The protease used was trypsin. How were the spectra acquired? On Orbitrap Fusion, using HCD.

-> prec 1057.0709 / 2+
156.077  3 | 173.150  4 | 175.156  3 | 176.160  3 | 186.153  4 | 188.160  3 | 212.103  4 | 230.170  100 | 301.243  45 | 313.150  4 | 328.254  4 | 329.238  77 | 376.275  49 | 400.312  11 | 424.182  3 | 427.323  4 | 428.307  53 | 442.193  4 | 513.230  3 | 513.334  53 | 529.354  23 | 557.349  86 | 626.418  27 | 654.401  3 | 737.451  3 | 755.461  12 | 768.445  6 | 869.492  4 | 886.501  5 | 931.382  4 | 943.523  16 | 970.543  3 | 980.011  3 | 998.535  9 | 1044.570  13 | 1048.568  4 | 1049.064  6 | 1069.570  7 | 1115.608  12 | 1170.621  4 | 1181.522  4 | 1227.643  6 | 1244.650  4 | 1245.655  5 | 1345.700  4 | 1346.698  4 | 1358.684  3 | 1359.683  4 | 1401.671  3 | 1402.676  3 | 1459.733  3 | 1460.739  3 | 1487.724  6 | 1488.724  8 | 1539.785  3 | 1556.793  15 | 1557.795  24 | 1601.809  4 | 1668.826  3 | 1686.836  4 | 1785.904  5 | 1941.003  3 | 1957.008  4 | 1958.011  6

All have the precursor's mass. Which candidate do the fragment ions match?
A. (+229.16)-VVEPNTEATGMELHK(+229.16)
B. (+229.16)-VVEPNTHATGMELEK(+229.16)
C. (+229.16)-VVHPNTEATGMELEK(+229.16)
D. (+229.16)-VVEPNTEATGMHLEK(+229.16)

A, that is, (+229.16)-VVEPNTEATGMELHK(+229.16).

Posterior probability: 0.99
Annotated peaks: 230.170: tag ion; 557.349: b3; 329.238: b1; 428.307: b2; 513.334: y2; 376.275: y1; 301.243: a1; 626.418: y3; 1557.795: y12 iso1; 529.354: a3; 943.523: y6; 1556.793: y12; 1044.570: y7; 1115.608: y8; 755.461: y4; 400.312: a2; 998.535: b7; 1488.724: b12 iso1; 1069.570: b8; 1487.724: b12; 768.445: b5; 1227.643: b10; 886.501: y5; 1245.655: y9 iso1; 313.150: internal PNT; 1346.698: y10 iso1; 212.103: internal PN; 442.193: internal EPNT; 1244.650: y9; 1359.683: b11 iso1; 1170.621: b9; 1345.700: y10; 869.492: b6; 1460.739: y11 iso1; 737.451: y4-H2O; 970.543: a7; 1459.733: y11; 1358.684: b11; 654.401: b4; 513.230: internal PNTEA